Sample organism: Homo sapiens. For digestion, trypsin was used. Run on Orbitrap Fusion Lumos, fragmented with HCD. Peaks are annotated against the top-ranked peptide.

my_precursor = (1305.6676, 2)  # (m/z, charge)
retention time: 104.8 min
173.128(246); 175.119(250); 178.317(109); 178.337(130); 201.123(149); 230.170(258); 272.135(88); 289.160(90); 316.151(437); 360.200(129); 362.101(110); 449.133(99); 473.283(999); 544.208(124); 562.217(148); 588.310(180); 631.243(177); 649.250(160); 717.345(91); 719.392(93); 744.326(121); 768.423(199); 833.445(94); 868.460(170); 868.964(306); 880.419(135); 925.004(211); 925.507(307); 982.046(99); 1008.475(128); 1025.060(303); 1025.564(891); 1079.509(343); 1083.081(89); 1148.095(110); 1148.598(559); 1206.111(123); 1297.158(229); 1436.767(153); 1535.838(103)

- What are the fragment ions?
  y4 = 473.283, b3 = 316.151, y9 = 1079.509, y14++ isotope = 925.507, y13++ isotope = 868.964, y16++ = 1025.060, tag ion = 230.170, y1 = 175.119, a2 = 173.128, parent-NH3++ = 1297.158, y14++ = 925.004, y11++ = 768.423, y5 = 588.310, b6-H2O = 631.243, y13++ = 868.460, b6 = 649.250, y10 = 1436.767, b2 = 201.123, b5 = 562.217, y7 = 880.419, y3 = 360.200, y8 = 1008.475, b5-H2O = 544.208, b7-H2O = 744.326, DMD internal = 362.101, y18++ = 1148.095, y11 = 1535.838, DMDS internal = 449.133, y6 = 717.345, y2 = 289.160, y2-NH3 = 272.135

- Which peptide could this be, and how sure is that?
  SLDMDSIIAEVK(+229.16)AQYEDIANR
Confidence: 99%
Alternatives: none

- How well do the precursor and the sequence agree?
  The expected m/z is 1305.6678, making the error -0.1 ppm.

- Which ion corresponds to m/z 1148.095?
  For m/z 1148.095, the assignment is y18++: the last 18 residues (MDSIIAEVKAQYEDIANR), charge 2+.

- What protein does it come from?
  Keratin, type II cytoskeletal 8 (KRT8, P05787), residues 253 to 273.